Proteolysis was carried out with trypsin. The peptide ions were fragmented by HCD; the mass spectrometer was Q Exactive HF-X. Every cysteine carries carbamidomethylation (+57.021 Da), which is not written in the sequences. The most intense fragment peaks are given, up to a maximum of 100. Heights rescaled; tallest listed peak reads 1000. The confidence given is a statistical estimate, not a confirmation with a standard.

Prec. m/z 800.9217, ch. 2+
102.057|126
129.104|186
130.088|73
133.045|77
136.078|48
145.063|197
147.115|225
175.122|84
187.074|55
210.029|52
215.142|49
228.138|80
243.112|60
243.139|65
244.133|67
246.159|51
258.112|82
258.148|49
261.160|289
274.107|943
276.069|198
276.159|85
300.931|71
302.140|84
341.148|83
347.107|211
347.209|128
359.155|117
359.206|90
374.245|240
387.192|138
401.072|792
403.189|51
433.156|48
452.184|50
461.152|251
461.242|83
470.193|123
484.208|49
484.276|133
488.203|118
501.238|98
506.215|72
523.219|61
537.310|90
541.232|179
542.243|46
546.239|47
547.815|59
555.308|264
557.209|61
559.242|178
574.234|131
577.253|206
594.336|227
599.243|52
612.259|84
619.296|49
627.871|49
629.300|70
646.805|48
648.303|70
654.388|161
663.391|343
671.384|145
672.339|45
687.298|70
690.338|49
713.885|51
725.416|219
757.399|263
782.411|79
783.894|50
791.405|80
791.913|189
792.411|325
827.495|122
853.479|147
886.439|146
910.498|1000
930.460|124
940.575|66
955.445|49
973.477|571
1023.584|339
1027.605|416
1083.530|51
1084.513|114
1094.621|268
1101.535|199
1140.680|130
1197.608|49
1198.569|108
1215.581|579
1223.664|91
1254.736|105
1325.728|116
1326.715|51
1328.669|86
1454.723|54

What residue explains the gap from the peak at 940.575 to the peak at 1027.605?
Gap of 87.030 observed, consistent with residue mass 87.032 for serine (S).

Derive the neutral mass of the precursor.
Evaluating 2 × (m/z − 1.00728) gives 1599.829 Da.

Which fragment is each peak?
147.115 y1
276.159 y2
461.242 y4
671.384 y6
940.575 y8
1027.605 y9
1140.680 y10
1254.736 y11
627.871 y11^2
663.391 y12^2
276.069 b2
347.107 b3
461.152 b4
574.234 b5
930.460 b8
1454.723 b13
129.104 y1-18
130.088 y1-17
258.148 y2-18
387.192 y3-17
654.388 y12-18^2
557.209 b5-17
133.045 a1
433.156 a4
546.239 a5
791.913 parent-18^2
792.411 parent-17^2
102.057 immonium E

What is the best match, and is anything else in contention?
#1 CDANISIRPLGQEK	very strong
Looks chimeric with: SGEINQSEYGYLNK (2+, m/z 801.39): b2 145.063, y2 261.160, b3 274.107, y3 374.245, b5 501.238, y4 537.310, y5 594.336, b6 629.300, y6 757.399, y7 886.439, y8 973.477, y9 1101.535, y10 1215.581, y11 1328.669